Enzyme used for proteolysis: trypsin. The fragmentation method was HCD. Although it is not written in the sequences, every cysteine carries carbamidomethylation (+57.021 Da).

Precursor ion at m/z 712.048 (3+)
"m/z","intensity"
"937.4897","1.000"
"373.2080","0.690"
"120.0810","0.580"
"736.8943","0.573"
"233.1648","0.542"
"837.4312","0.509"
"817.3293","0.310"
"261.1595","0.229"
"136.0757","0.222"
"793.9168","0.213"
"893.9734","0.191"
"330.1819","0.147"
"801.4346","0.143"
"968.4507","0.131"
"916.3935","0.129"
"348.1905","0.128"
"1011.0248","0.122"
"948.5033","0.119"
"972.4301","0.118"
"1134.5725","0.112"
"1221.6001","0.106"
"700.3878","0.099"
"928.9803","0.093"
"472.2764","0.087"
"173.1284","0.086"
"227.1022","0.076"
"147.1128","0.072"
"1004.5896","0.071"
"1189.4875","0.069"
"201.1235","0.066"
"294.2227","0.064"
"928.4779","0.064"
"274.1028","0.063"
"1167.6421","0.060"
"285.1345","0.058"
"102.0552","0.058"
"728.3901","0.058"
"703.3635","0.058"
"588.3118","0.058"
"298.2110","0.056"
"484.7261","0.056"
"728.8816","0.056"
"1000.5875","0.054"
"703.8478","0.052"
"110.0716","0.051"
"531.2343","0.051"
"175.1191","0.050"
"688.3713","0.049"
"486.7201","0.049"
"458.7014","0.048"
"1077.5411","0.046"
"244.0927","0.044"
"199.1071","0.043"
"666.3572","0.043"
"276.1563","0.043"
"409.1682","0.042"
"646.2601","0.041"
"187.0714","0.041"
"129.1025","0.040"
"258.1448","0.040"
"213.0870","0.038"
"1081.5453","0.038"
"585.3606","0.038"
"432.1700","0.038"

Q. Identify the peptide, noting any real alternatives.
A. LFSLSNPSLSTTNLSGPSRR [99%]

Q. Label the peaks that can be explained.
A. {"937.4897": "y18^2", "120.0810": "immonium F", "736.8943": "y14^2", "233.1648": "a2", "837.4312": "y16^2", "261.1595": "b2", "793.9168": "y15^2", "893.9734": "y17^2", "330.1819": "y6^2", "348.1905": "b3", "1011.0248": "y19^2", "928.9803": "y18-NH3^2", "173.1284": "internal-SL-CO", "201.1235": "internal-SL", "928.4779": "y18-H2O^2", "588.3118": "y11^2", "175.1191": "y1", "688.3713": "y13^2", "258.1448": "internal-LSG"}

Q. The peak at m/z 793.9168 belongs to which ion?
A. m/z 793.9168, ion y15^2, the last 15 residues (NPSLSTTNLSGPSRR), charge 2+.